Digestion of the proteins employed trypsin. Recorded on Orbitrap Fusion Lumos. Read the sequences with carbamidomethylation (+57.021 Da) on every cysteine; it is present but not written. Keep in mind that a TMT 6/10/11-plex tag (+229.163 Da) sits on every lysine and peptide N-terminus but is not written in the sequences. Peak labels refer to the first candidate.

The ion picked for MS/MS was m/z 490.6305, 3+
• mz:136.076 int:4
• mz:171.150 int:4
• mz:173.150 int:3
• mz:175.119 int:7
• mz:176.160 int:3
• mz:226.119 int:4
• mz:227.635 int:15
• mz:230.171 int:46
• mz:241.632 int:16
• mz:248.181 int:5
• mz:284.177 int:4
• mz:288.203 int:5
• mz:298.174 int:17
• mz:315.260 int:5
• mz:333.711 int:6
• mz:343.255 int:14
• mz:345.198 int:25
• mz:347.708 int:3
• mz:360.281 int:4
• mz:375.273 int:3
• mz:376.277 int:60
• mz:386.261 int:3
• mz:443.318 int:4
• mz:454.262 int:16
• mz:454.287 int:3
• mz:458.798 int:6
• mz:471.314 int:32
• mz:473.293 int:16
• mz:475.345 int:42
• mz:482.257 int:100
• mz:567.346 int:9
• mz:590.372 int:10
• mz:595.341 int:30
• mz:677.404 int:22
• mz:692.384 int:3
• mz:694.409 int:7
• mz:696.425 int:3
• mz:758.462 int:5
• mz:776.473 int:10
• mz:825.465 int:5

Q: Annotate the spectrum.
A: y1 +K at 376.277 | y2 +V at 475.345 | y3 +D at 590.372 | y4 +S at 677.404 | y5 +V at 776.473 | b1 +D at 345.198 | b2 +H at 482.257 | b2 2+ at 241.632 | b3 +L at 595.341 | b3 2+ at 298.174 | b4 +V at 694.409 | b4 2+ at 347.708 | y5-H2O at 758.462 | a2 at 454.262 | a3 at 567.346 | whole tag at 230.171

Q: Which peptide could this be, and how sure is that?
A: DHLVVSDVK
Posterior probability: 0.99